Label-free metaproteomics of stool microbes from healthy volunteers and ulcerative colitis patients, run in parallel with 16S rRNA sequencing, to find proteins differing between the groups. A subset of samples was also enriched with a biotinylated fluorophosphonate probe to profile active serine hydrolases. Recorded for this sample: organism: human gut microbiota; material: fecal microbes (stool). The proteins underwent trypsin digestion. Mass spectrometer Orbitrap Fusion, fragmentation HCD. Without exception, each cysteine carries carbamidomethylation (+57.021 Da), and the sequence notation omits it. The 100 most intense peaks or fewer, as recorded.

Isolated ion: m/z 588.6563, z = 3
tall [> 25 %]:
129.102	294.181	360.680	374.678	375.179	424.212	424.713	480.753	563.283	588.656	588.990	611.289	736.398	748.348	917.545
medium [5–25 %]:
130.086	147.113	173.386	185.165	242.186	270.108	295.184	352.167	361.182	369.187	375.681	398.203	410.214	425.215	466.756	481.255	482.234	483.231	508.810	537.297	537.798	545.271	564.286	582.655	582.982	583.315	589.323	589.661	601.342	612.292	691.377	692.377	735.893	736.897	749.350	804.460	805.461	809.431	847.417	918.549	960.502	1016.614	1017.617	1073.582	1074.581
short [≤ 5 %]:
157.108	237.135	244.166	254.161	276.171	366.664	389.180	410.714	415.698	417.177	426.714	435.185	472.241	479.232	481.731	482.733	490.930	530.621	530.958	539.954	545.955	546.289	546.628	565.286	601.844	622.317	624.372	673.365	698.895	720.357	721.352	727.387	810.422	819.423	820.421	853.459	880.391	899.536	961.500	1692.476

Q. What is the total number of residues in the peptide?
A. 15 residues long.

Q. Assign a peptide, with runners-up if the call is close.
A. RPDNQHVILKPGDFK, probability 99%

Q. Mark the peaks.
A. [(129.102, "y1-H2O"), (130.086, "y1-NH3"), (147.113, "y1"), (237.135, "b2-NH3"), (242.186, "internal LK"), (254.161, "b2"), (270.108, "internal PGD"), (276.171, "y2-H2O"), (294.181, "y2"), (295.184, "y2 iso1"), (369.187, "b3"), (374.678, "b6 2+"), (375.179, "b6 2+ iso1"), (375.681, "b6 2+ iso2"), (398.203, "internal KPGD"), (415.698, "b7-NH3 2+"), (417.177, "internal PGDF"), (424.212, "b7 2+"), (424.713, "b7 2+ iso1"), (425.215, "b7 2+ iso2"), (472.241, "b8-NH3 2+"), (479.232, "internal NQHV"), (480.753, "b8 2+"), (481.255, "b8 2+ iso1"), (483.231, "b4"), (508.810, "y9 2+"), (537.297, "b9 2+"), (537.798, "b9 2+ iso1"), (545.271, "y5-H2O"), (563.283, "y5"), (564.286, "y5 iso1"), (565.286, "y5 iso2"), (582.655, "prec-H2O 3+"), (582.982, "prec-NH3 3+"), (583.315, "prec-NH3 3+ iso1"), (588.656, "prec 3+"), (588.990, "prec 3+ iso1"), (589.323, "prec 3+ iso2"), (589.661, "prec 3+ iso3"), (601.342, "b10 2+"), (601.844, "b10 2+ iso1"), (611.289, "b5"), (612.292, "b5 iso1"), (673.365, "y6-H2O"), (691.377, "y6"), (692.377, "y6 iso1"), (720.357, "a6"), (727.387, "b13-NH3 2+"), (735.893, "b13 2+"), (736.398, "b13 2+ iso1"), (736.897, "b13 2+ iso2"), (748.348, "b6"), (749.350, "b6 iso1"), (804.460, "y7"), (805.461, "y7 iso1"), (809.431, "b14 2+"), (819.423, "a7"), (820.421, "a7 iso1"), (847.417, "b7"), (899.536, "y8-H2O"), (917.545, "y8"), (918.549, "y8 iso1"), (960.502, "b8"), (961.500, "b8 iso1"), (1016.614, "y9"), (1017.617, "y9 iso1"), (1073.582, "b9"), (1074.581, "b9 iso1")]